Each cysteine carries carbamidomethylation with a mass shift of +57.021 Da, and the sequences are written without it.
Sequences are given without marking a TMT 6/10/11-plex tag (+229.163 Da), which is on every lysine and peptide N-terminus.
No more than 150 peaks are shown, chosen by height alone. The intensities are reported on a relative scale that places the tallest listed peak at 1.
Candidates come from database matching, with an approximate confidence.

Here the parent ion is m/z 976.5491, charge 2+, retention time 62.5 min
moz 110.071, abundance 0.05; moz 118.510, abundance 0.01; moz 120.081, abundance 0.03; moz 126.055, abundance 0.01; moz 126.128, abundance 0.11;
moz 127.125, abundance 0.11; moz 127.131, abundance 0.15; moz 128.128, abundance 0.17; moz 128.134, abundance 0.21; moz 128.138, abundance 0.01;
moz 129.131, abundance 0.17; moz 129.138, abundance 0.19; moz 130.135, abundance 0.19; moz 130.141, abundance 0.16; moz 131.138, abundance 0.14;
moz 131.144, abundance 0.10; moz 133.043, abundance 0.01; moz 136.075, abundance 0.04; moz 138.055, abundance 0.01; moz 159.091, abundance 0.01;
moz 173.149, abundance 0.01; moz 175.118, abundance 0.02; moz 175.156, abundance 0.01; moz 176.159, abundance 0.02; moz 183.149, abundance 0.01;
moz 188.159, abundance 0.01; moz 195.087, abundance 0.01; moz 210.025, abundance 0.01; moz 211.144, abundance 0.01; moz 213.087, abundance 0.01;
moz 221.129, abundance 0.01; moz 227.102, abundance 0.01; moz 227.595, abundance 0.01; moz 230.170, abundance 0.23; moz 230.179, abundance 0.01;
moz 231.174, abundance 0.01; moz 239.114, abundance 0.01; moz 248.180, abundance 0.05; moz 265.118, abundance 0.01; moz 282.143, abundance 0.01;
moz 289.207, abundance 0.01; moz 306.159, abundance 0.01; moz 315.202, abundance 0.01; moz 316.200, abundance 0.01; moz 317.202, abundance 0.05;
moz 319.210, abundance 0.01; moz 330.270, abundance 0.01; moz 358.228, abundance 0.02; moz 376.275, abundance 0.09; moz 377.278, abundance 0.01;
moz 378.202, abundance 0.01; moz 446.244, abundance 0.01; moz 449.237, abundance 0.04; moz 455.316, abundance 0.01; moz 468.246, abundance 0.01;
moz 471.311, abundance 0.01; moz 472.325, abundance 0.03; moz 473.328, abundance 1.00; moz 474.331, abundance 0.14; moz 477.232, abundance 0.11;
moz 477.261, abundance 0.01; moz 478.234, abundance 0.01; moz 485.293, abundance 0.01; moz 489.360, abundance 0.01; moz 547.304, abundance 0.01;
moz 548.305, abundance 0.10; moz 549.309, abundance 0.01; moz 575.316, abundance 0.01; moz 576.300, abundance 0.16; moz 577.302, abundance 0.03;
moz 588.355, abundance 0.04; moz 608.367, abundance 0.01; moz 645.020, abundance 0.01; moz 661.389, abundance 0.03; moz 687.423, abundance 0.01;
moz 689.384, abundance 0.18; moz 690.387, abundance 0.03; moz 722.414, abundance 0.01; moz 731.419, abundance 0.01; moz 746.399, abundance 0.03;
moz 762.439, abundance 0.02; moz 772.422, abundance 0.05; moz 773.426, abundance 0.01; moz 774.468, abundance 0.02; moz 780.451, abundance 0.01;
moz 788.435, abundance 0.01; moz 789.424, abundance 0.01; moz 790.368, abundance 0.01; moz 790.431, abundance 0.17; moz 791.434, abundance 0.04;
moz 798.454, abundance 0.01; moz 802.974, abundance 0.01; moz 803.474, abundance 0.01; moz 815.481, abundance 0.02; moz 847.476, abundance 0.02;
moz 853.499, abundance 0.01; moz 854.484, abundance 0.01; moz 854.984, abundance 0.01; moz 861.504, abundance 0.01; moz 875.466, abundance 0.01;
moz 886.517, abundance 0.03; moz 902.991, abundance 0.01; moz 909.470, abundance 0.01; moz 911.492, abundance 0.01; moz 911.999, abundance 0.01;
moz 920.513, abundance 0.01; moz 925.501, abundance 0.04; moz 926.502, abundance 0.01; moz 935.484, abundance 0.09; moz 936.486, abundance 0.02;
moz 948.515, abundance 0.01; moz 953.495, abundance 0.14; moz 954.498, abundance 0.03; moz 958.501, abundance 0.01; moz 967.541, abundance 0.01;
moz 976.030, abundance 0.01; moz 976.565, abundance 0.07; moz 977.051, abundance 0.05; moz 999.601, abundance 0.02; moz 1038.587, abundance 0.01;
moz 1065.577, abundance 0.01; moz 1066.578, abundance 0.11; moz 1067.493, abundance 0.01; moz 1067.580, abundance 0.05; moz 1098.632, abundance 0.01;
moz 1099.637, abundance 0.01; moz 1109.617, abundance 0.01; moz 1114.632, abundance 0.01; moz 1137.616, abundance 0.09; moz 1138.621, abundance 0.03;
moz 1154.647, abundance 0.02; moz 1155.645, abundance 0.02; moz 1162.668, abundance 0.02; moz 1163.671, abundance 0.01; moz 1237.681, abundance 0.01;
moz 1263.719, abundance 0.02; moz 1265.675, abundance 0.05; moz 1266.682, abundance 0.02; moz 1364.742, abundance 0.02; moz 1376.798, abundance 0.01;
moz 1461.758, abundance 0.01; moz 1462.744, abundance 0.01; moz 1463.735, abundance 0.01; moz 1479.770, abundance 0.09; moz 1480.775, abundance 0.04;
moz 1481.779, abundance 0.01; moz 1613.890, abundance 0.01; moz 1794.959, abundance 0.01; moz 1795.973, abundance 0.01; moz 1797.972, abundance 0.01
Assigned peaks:
ion	m/z
y2	473.328
cleaved tag	230.170
tag reporter	128.134
tag reporter	129.138
tag reporter	130.135
b4	689.384
tag reporter	129.131
tag reporter	128.128
b5	790.431
b3	576.300
tag reporter	130.141
tag reporter	127.131
b6	953.495
y2 isotope	474.331
tag reporter	131.138
b7	1066.578
tag reporter	126.128
b2	477.232
tag reporter	127.125
tag reporter	131.144
a3	548.305
b8	1137.616
b11	1479.770
y1	376.275
b6-H2O	935.484
b9	1265.675
b1	317.202
b5-H2O	772.422
b7 isotope	1067.580
b11 isotope	1480.775
a6	925.501
immonium Y	136.075
a2	449.237
b5 isotope	791.434
y3	588.355
b8 isotope	1138.621
b6 isotope	954.498
y6	886.517
b4 isotope	690.387
a4	661.389
b3 isotope	577.302
y7	999.601
y5	815.481
y9	1263.719
b10	1364.742
b9 isotope	1266.682
b6-H2O isotope	936.486
y8	1162.668
a5	762.439
b5-H2O isotope	773.426
a1	289.207
a7	1038.587
y4	687.423
a6 isotope	926.502
b2 isotope	478.234
cleaved tag isotope	231.174
a3 isotope	549.309
y10	1376.798
y5-NH3	798.454
b11-NH3	1462.744
a9	1237.681
y1 isotope	377.278
immonium C(cam)	133.043
y8 isotope	1163.671
tag reporter	128.138
precursor-H2O++	967.541
ITY internal	378.202
b11-H2O	1461.758
b11 2nd isotope	1481.779
TY internal	265.118
a8	1109.617
y2-H2O	455.316
b11-NH3 isotope	1463.735
DP internal	213.087
Candidate: SCVITYLAQVDPK [99%]
Elemental formula: C82[13C]8H148N18[15N]2O25S
Bonds covered: 12 of 12
Protein match: START domain-containing protein 10 (Stard10, Q9JMD3)
Measured neutral mass: 1951.084 Da
Order taken from the database: none

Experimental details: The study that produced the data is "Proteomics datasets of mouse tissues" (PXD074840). Sample from Mus musculus. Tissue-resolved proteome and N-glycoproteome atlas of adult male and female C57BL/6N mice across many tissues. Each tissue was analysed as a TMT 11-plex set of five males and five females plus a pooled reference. Recorded for this sample: strain: C57BL/6N; sex: male and female mixed in TMT set. Proteins were cut into peptides with trypsin. Note that the data were acquired on Orbitrap Exploris 240 with HCD fragmentation.